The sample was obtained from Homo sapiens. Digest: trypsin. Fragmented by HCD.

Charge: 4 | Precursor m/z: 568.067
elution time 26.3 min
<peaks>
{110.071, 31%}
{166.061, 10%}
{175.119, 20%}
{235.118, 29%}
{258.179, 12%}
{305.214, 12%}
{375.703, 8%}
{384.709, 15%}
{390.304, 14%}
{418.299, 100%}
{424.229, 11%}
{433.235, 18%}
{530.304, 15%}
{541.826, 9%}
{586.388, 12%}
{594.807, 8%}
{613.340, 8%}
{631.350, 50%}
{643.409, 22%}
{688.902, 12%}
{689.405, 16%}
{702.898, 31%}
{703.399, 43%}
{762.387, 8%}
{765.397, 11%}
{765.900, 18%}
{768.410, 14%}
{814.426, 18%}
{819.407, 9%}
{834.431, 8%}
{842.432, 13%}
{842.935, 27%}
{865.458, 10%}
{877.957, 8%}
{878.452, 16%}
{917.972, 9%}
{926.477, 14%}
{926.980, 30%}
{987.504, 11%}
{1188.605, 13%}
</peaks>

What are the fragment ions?
175.119 y1 +R, 530.304 y4 +QVQ, 631.350 y5 +T, 768.410 y6 +H, 384.709 y6++, 865.458 y7 +P, 433.235 y7++, 1188.605 y10 +PPE, 594.807 y10++, 765.397 y13++ +ANR, 842.432 y15++ +GP, 877.957 y16++ +A, 926.477 y17++ +P, 418.299 b1 +[+304.2071]-L, 586.388 b3 +PA, 643.409 b4 +G, 702.898 b11++, 613.340 y5-H2O, 375.703 y6-H2O++, 424.229 y7-H2O++, 917.972 y17-NH3++, 390.304 a1, 235.118 internal PH, 110.071 H immonium, 305.214 cleaved tag, 703.399 b11++ 13C, 765.900 y13++ 13C, 878.452 y16++ 13C, 926.980 y17++ 13C

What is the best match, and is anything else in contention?
[+304.2071]-LPAGPANRPPEPHTQVQR
Probability: 99%

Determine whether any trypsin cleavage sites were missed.
There are none.